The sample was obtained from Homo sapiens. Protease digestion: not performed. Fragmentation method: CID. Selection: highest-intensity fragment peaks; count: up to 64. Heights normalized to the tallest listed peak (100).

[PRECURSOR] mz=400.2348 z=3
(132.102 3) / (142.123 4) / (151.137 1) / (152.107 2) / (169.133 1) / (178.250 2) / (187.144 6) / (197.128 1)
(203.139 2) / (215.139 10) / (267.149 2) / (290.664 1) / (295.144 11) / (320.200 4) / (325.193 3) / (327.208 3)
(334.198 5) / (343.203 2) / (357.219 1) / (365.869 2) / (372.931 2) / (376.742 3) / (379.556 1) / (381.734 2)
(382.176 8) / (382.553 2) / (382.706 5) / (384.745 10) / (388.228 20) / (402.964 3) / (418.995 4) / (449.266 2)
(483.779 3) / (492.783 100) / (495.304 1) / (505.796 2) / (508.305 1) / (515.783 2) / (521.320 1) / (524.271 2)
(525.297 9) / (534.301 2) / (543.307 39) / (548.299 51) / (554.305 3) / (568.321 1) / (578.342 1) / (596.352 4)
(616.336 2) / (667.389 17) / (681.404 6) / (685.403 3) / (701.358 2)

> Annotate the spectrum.
a2	187.144
b2-H2O	197.128
b2	215.139
y7^2+	384.745
y8^2+	449.266
b9-H2O^2+	483.779
b9^2+	492.783
y10-H2O^2+	534.301
y10^2+	543.307

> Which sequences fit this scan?
LTSEARGRIPV - high, 99%

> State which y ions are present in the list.
y7, y8 and y10.

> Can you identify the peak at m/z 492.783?
The peak at m/z 492.783 is b9^2+: the first 9 residues (LTSEARGRI), charge 2+.

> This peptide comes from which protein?
Myeloid cell nuclear differentiation antigen (MNDA, P41218), residues 122 to 132.